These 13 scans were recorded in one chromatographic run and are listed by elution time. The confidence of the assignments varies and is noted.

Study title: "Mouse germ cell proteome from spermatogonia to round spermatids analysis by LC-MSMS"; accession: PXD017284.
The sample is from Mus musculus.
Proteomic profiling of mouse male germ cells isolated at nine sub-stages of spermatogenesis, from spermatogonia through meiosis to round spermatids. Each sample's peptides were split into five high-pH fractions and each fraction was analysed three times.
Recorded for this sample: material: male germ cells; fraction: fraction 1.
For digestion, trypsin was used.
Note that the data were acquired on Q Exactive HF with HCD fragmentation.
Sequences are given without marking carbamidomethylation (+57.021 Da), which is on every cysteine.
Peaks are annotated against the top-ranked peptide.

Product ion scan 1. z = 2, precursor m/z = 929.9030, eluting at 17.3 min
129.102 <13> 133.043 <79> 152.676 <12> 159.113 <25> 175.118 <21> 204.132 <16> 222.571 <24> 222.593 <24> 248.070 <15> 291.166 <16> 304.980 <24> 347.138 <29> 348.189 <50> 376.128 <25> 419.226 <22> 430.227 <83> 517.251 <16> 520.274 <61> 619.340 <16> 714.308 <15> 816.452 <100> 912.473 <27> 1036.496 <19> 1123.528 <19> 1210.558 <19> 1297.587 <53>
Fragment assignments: 204.132 y2 +GK, 291.166 y3 +S, 348.189 y4 +G, 419.226 y5 +A, 520.274 y6 +T, 619.340 y7 +V, 1036.496 y11, 1123.528 y12 +S, 1210.558 y13 +S, 1297.587 y14 +S, 347.138 b3 +SVC, 129.102 y1-H2O, 159.113 a2, 248.070 internal CS, 376.128 internal CSQ, 133.043 immonium C(cam)
Likeliest peptide: SVCSQSSSN(deam)SSQVTAGSGK, probability 0.90
Formula: C70H119N23O34S | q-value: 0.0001 | Measured neutral mass: 1857.791 Da

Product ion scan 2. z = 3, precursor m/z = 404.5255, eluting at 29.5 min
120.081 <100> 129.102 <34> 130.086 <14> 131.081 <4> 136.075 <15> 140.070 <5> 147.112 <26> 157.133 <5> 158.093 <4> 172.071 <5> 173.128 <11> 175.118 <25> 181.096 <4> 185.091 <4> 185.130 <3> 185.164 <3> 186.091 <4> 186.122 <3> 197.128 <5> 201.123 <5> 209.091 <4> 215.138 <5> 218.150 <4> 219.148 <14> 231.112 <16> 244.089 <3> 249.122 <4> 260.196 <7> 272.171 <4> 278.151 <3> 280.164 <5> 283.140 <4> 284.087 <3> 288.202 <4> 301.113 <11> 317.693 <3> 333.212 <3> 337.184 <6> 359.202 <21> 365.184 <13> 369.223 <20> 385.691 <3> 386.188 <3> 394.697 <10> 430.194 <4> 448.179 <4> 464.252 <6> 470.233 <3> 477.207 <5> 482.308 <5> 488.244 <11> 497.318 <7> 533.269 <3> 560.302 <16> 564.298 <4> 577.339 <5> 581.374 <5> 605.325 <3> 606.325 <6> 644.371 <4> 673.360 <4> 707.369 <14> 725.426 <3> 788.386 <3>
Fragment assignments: -
Likeliest peptide: not identified
Measured neutral mass: 1210.555 Da

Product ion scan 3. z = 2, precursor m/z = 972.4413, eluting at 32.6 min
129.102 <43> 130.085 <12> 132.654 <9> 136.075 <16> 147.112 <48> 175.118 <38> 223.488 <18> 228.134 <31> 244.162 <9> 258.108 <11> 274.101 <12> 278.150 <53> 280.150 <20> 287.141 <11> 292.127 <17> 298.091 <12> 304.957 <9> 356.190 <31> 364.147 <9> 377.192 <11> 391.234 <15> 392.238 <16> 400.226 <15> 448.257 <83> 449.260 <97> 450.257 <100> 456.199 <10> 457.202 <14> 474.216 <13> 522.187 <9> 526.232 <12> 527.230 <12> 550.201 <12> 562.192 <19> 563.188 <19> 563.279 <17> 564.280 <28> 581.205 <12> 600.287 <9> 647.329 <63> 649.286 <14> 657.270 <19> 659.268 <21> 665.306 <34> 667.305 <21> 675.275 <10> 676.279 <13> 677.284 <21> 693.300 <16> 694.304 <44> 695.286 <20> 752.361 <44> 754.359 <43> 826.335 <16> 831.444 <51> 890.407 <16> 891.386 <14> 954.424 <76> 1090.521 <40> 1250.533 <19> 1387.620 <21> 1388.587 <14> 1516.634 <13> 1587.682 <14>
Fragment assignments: 175.118 y1 +R, 377.192 y3 +AM, 647.329 y6 +AQA, 890.407 y8 +QD, 1090.521 y10 +SI, 1250.533 y11 +C, 1387.620 y12 +H, 694.304 y12^2, 1516.634 y13 +E, 1587.682 y14 +A, 228.134 b2 +VQ, 356.190 b3 +Q, 527.230 b9^2
Likeliest peptide: VQQAEHCSIQDAQAAMR as its M+1 isotope, probability 0.99
Formula: C77H127N27O28S2 | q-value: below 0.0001 | Measured neutral mass: 1942.868 Da (M+1 peak)

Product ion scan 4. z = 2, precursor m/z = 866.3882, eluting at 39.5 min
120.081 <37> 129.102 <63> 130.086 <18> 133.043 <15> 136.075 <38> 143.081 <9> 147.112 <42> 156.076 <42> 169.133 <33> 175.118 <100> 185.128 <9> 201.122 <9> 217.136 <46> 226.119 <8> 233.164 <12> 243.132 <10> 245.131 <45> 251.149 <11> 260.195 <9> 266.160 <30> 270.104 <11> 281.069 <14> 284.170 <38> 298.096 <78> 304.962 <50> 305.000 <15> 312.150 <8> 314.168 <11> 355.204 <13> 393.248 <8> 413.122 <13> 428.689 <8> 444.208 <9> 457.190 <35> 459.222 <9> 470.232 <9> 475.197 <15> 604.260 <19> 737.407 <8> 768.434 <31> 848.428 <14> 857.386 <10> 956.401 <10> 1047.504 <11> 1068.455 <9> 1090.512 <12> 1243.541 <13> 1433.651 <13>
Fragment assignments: 147.112 y1 +K, 284.170 y2 +H, 355.204 y3 +A, 470.232 y4 +D, 1047.504 y9, 298.096 b2 +CH, 413.122 b3 +D, 129.102 y1-H2O, 130.086 y1-NH3, 266.160 y2-H2O, 1243.541 b11-H2O, 133.043 a1, 270.104 a2, 120.081 immonium F
Likeliest peptide: CHDGTLEFTSIDAHK as its M+1 isotope, probability 0.99
Formula: C73H111N21O26S | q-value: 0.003 | Measured neutral mass: 1730.762 Da (M+1 peak)

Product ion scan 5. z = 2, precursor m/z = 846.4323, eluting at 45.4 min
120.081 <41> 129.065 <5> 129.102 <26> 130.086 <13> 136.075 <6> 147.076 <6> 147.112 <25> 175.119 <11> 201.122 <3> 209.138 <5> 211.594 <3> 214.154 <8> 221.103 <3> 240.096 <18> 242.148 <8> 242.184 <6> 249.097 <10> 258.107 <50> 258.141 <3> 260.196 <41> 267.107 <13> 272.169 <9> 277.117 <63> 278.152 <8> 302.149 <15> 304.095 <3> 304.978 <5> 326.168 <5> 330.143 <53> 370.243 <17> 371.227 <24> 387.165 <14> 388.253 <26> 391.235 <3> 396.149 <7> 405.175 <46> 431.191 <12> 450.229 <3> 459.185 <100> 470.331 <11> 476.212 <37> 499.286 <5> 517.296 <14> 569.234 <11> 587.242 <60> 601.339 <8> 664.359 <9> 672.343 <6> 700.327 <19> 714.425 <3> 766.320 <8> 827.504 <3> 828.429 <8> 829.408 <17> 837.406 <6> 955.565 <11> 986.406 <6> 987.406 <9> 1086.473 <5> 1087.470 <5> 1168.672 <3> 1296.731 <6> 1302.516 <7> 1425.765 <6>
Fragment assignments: 175.119 y1 +R, 601.339 y5, 714.425 y6 +L, 827.504 y7 +L, 955.565 y8 +Q, 1168.672 y10 +NV, 1296.731 y11 +Q, 1425.765 y12 +E, 267.107 b2 +EH, 396.149 b3 +E, 249.097 b2-H2O
Likeliest peptide: EHEQNVQLLLQQGR, probability 0.60
Measured neutral mass: 1690.850 Da

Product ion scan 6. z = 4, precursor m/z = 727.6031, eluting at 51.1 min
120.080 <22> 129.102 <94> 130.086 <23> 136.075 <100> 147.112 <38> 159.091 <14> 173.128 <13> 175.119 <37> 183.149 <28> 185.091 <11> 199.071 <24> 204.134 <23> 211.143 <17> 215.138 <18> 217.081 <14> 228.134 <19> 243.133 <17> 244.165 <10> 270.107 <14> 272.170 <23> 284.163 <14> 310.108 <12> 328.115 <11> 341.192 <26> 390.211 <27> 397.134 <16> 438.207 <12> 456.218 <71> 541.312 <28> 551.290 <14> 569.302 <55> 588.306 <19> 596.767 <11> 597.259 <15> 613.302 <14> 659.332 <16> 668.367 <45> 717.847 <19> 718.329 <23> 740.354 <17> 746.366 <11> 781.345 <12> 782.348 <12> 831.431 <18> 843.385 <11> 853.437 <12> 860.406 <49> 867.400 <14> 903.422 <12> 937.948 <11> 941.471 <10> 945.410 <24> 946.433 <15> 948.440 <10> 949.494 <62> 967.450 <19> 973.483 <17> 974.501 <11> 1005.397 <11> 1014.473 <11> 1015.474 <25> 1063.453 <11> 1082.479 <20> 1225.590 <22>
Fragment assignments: 147.112 y1 +K, 341.192 y3 +GH, 456.218 y4 +N(deam), 569.302 y5 +I, 668.367 y6 +V, 831.431 y7 +Y, 967.450 y17^2, 659.332 b7, 746.366 b8 +S, 860.406 b9 +N, 973.483 b10 +I, 937.948 b18^2, 129.102 y1-H2O, 130.086 y1-NH3, 438.207 y4-H2O, 1015.474 y9-NH3, 211.143 b2-NH3, 228.134 b5-H2O^2, 843.385 b9-NH3, 215.138 internal IE-CO, 243.133 internal IE, 136.075 immonium Y
Likeliest peptide: KVASSDASNIEASIKEEDNSYVIN(deam)GHK as its M+1 isotope, probability 0.90
Formula: C122H196N34O48 | Measured neutral mass: 2906.383 Da (M+1 peak)

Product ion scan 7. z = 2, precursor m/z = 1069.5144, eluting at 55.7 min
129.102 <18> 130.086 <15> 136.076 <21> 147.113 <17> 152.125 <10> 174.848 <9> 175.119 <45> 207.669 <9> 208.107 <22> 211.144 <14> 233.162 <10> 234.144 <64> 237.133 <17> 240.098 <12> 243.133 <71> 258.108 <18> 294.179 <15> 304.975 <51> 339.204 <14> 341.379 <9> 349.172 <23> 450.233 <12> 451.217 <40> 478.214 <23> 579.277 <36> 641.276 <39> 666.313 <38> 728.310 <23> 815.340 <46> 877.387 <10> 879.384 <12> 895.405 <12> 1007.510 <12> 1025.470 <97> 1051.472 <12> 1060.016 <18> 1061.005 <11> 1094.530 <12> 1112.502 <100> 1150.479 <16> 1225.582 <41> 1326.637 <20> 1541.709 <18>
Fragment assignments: 147.113 y1 +K, 234.144 y2 +S, 349.172 y3 +D, 478.214 y4 +E, 641.276 y5 +Y, 728.310 y6 +S, 815.340 y7 +S, 1025.470 y9 +PL, 1112.502 y10 +S, 1225.582 y11 +I, 1326.637 y12 +T, 1541.709 y14 +SQ, 339.204 b3 +QPL, 129.102 y1-H2O, 130.086 y1-NH3, 208.107 b2-H2O, 450.233 b4-H2O, 451.217 b4-NH3, 579.277 b5-NH3, 666.313 b6-NH3, 895.405 b8-NH3, 1007.510 b9-H2O, 1094.530 b10-H2O, 1060.016 parent-H2O^2, 211.144 internal PL, 240.098 internal EQ-H2O, 243.133 internal LE, 258.108 internal EQ, 136.076 immonium Y
Likeliest peptide: QPLEQSQTISPLSSYEDSK as its M+1 isotope, probability 0.99
Formula: C91H145N23O36 | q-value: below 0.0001 | Measured neutral mass: 2137.014 Da (M+1 peak)

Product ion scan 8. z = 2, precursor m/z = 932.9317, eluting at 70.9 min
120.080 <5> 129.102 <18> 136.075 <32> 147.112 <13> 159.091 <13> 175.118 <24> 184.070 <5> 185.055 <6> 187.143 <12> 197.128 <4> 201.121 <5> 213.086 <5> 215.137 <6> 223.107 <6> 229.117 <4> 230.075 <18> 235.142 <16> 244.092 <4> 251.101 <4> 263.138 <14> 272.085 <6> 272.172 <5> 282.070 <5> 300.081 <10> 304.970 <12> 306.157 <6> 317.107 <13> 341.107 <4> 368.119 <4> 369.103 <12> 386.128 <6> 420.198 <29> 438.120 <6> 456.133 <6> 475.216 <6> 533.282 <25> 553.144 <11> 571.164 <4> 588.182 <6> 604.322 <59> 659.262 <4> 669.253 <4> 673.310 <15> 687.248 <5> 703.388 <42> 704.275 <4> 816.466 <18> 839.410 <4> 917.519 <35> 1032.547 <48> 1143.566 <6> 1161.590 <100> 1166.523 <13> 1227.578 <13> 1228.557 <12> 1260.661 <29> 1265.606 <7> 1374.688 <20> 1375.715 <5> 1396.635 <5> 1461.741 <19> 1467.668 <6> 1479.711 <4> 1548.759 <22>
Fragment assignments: 175.118 y1 +R, 306.157 y2 +M, 420.198 y3 +N, 533.282 y4 +L, 604.322 y5 +A, 703.388 y6 +V, 816.466 y7 +I, 917.519 y8 +T, 1032.547 y9 +D, 1161.590 y10 +E, 1260.661 y11 +V, 1374.688 y12 +N, 1461.741 y13 +S, 1548.759 y14 +S, 230.075 b2 +NN(deam), 317.107 b3 +S, 704.275 b7, 1143.566 y10-H2O, 300.081 b3-NH3, 386.128 b4-H2O, 588.182 b6-NH3, 687.248 b7-NH3, 187.143 internal TI-CO, 197.128 internal TI-H2O, 201.121 internal VE-CO, 215.137 internal TI, 229.117 internal VE
Likeliest peptide: NN(deam)SSSNVEDTIVALNMR, probability 0.70; N(deam)NSSSNVEDTIVALNMR, probability 0.30
Measured neutral mass: 1863.849 Da

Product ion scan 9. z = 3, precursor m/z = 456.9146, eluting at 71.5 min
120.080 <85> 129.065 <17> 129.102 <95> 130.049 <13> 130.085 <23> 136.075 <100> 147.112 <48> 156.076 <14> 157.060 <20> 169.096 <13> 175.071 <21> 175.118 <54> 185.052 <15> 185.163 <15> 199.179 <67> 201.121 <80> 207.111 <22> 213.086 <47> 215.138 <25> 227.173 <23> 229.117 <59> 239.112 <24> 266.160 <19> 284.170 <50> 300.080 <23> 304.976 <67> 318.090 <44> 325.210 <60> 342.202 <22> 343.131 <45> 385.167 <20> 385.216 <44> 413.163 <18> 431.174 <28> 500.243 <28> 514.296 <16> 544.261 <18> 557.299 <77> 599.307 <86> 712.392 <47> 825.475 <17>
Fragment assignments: 147.112 y1 +K, 284.170 y2 +H, 385.216 y3 +T, 500.243 y4 +D, 599.307 y5 +V, 712.392 y6 +L, 825.475 y7 +L, 318.090 b3 +N(deam)SD, 431.174 b4 +L, 544.261 b5 +L, 129.102 y1-H2O, 130.085 y1-NH3, 266.160 y2-H2O, 185.052 b2-H2O, 300.080 b3-H2O, 413.163 b4-H2O, 175.071 a2, 342.202 internal DLL
Likeliest peptide: N(deam)SDLLLLVDTHK, probability 0.98
Formula: C60H101N15O21 | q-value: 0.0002 | Measured neutral mass: 1367.722 Da

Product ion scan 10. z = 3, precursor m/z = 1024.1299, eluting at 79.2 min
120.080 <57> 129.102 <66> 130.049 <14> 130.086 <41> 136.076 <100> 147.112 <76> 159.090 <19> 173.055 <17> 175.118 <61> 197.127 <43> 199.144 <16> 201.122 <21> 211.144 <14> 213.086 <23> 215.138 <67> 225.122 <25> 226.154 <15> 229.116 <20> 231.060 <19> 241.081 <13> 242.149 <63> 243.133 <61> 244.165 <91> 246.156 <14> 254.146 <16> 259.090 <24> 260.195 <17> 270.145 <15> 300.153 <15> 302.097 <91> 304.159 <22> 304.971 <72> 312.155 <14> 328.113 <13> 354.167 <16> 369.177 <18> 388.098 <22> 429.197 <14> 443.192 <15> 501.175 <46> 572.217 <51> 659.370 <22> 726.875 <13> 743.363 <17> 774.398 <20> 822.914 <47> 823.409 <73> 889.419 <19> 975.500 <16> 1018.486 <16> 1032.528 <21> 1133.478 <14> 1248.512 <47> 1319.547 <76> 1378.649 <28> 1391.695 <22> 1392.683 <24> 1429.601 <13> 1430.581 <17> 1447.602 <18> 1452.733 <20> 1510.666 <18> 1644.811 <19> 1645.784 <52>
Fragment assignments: 175.118 y1 +R, 304.159 y2 +E, 659.370 y5 +LLE, 774.398 y6 +D, 889.419 y7 +D, 1018.486 y8 +E, 1133.478 y9 +D, 1248.512 y10 +D, 1319.547 y11 +A, 1447.602 y12 +Q, 199.144 b2 +VV, 1378.649 b13, 1429.601 y12-H2O, 1430.581 y12-NH3, 302.097 internal ADD, 120.080 immonium F, 136.076 immonium Y
Likeliest peptide: VVFN(deam)HTGTVMYGAMLQADDEDDLLEER as its M+1 isotope, probability 0.80; VVFNHTGTVMYGAMLQADDEDDLLEER as its M+2 isotope, probability 0.10
Measured neutral mass: 3069.368 Da (M+1 peak)

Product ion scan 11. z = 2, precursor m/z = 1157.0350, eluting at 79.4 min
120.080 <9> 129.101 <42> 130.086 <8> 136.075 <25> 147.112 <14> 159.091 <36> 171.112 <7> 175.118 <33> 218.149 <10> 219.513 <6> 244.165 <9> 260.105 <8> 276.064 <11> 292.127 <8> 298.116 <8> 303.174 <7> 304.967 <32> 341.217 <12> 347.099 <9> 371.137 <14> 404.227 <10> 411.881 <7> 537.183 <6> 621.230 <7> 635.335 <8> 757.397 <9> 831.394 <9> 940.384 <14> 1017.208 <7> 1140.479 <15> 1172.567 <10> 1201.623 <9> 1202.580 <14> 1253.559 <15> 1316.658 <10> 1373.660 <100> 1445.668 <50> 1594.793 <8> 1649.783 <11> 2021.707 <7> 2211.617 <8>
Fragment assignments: 147.112 y1 +K, 218.149 y2 +A, 404.227 y3 +W, 1140.479 y9, 1253.559 y10 +I, 831.394 b7, 129.101 y1-H2O, 130.086 y1-NH3, 537.183 internal EYDE, 136.075 immonium Y, 159.091 immonium W
Likeliest peptide: KVCDNTLDIIAEYDEEWAK as its M+1 isotope, probability 0.90
Formula: C101H154N24O36S | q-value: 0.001 | Measured neutral mass: 2312.055 Da (M+1 peak)

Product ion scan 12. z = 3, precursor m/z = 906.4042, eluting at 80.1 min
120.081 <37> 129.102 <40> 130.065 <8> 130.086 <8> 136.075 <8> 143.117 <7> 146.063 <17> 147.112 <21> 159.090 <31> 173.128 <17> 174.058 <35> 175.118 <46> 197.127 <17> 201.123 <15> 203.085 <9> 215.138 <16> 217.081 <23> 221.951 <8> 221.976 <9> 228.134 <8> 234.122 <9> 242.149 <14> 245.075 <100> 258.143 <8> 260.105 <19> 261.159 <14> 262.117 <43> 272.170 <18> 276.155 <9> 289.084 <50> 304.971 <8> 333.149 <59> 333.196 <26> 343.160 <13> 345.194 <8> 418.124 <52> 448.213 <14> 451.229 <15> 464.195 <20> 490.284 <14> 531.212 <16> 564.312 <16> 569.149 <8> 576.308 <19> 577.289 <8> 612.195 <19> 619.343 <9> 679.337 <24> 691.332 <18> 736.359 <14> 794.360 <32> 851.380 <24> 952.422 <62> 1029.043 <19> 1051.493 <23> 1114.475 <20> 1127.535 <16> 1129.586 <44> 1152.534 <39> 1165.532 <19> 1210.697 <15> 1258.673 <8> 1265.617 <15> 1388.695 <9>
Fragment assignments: 147.112 y1 +K, 276.155 y2 +E, 490.284 y4 +TI, 736.359 y6 +MD, 851.380 y7 +D, 952.422 y8 +T, 1051.493 y9 +V, 1152.534 y10 +T, 1265.617 y11 +I, 262.117 b2 +NF, 333.149 b3 +A, 464.195 b4 +M, 577.289 b5 +I, 129.102 y1-H2O, 130.086 y1-NH3, 258.143 y2-H2O, 234.122 a2, 228.134 internal GLG, 120.081 immonium F
Likeliest peptide: NFAMIGLGCGEDGEITVTDMDTIEK as its M+1 isotope, probability 0.99
Formula: C113H182N28O43S3 | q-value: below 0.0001 | Measured neutral mass: 2716.191 Da (M+1 peak)

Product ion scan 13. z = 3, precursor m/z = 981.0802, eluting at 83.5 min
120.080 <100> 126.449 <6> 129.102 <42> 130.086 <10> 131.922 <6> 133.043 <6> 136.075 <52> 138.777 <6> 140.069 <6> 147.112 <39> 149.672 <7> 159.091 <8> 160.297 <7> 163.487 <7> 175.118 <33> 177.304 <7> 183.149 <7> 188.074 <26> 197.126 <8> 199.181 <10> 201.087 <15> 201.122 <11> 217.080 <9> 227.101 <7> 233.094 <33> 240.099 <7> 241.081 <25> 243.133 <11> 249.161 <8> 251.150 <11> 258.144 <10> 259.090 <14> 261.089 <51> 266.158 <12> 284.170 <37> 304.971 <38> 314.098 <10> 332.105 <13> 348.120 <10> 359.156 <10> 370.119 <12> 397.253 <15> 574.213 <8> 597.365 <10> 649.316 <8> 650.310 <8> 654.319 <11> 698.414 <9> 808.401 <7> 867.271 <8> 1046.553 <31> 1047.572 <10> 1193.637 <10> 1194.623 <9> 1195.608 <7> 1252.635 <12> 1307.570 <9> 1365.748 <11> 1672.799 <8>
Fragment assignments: 147.112 y1 +K, 284.170 y2 +H, 397.253 y3 +L, 597.365 y5 +TV, 698.414 y6 +T, 1046.553 y9 +NSF, 1193.637 y10 +F, 261.089 b2 +ME, 348.120 b3 +S, 867.271 b7, 129.102 y1-H2O, 130.086 y1-NH3, 266.158 y2-H2O, 233.094 a2, 314.098 internal ESD-H2O, 332.105 internal ESD, 120.080 immonium F, 133.043 immonium C(cam)
Likeliest peptide: MESCTEEAAEEESDFFNSFTTVLHK as its M+3 isotope, probability 0.90
Formula: C125H184N30O48S2 | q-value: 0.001 | Measured neutral mass: 2940.219 Da (M+3 peak)